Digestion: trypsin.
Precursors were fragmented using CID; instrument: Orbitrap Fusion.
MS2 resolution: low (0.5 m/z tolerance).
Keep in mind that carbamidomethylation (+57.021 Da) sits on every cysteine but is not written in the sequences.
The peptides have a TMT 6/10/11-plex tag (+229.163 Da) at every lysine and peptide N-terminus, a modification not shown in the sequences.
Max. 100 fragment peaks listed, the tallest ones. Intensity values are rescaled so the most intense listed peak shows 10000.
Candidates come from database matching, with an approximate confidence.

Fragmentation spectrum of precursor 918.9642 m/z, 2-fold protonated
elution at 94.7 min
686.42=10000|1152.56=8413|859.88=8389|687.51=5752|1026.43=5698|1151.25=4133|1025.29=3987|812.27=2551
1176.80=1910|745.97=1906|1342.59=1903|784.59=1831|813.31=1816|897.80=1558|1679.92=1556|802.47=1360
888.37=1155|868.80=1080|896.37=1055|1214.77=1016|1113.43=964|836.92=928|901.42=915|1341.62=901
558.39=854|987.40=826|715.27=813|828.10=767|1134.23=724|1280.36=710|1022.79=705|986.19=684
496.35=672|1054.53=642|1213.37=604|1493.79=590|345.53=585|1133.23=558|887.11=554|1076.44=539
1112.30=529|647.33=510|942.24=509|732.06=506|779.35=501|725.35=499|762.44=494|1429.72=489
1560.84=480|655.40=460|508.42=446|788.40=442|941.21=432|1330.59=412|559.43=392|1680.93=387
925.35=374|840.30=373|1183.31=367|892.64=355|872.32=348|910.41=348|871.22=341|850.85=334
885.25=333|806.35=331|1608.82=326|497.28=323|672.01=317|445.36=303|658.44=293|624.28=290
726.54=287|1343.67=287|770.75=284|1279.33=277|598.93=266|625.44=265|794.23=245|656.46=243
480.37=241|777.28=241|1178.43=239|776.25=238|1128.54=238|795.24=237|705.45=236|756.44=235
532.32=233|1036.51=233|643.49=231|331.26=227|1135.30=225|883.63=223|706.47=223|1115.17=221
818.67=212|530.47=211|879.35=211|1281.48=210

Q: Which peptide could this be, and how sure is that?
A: TNLQPLESTQSQDF
How sure: almost certain, 99%

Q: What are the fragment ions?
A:
| m/z | ion |
|---|---|
| 331.26 | b1+ |
| 445.36 | b2+ |
| 558.39 | b3+ |
| 559.43 | b3+ isotope |
| 624.28 | y5+ |
| 658.44 | a4+ |
| 686.42 | b4+ |
| 687.51 | b4+ isotope |
| 725.35 | y6+ |
| 726.54 | y6+ isotope |
| 794.23 | y7-H2O+ |
| 812.27 | y7+ |
| 879.35 | b6-NH3+ |
| 896.37 | b6+ |
| 941.21 | y8+ |
| 1025.29 | b7+ |
| 1036.51 | y9-H2O+ |
| 1151.25 | y10+ |
| 1341.62 | b10+ |

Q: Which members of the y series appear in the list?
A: y5, y6, y7, y8 and y10.